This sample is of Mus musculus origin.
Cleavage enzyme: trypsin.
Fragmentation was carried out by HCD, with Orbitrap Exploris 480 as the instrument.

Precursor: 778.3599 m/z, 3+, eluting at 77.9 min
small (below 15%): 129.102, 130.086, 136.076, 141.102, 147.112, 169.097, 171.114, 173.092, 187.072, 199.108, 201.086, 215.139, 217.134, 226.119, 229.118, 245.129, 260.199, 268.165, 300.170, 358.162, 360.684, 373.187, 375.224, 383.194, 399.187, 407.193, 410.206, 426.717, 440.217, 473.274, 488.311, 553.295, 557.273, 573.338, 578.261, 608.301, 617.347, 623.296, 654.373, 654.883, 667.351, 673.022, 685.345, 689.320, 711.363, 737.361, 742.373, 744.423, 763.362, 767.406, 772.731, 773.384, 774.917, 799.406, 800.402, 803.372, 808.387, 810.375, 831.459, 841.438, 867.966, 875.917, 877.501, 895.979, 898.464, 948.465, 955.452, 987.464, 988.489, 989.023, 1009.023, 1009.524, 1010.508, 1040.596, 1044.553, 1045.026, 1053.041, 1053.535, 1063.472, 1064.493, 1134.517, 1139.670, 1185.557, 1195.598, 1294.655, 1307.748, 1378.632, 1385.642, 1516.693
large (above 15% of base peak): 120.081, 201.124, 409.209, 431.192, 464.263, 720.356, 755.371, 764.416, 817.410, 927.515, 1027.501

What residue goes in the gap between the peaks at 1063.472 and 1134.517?
The spacing of 71.045 matches alanine (A), whose residue mass is 71.037.

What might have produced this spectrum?
AEPTPSPQFPFADMPPPDTYK, 90%

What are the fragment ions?
120.081 imm(F), 129.102 y_1-H2O, 130.086 y_1-NH3, 136.076 imm(Y), 147.112 y_1, 173.092 a_2, 201.086 b_2, 360.684 y_6 2+, 373.187 PQF internal, 383.194 PTPS internal, 399.187 b_4, 407.193 PPPD internal, 409.209 y_7 2+, 410.206 PSPQ internal, 431.192 PFAD internal, 557.273 PSPQF internal, 608.301 PTPSPQ internal, 623.296 y_5, 720.356 y_6, 763.362 y_13 2+, 799.406 y_7-H2O, 808.387 b_8, 817.410 y_7, 875.917 y_15 2+, 948.465 y_8, 955.452 b_9, 1063.472 y_9, 1134.517 y_10, 1378.632 y_12, 1385.642 b_13, 1516.693 b_14
Likely co-fragmented peptide: ISAINDAGVGEPAVIPNVEIVEK (3+, m/z 778.76): 201.124 b_2, 375.224 y_3, 488.311 y_4, 617.347 y_5, 742.373 b_8, 841.438 b_9, 898.464 b_10, 927.515 y_8, 1027.501 b_11, 1040.596 y_9, 1139.670 y_10, 1195.598 b_13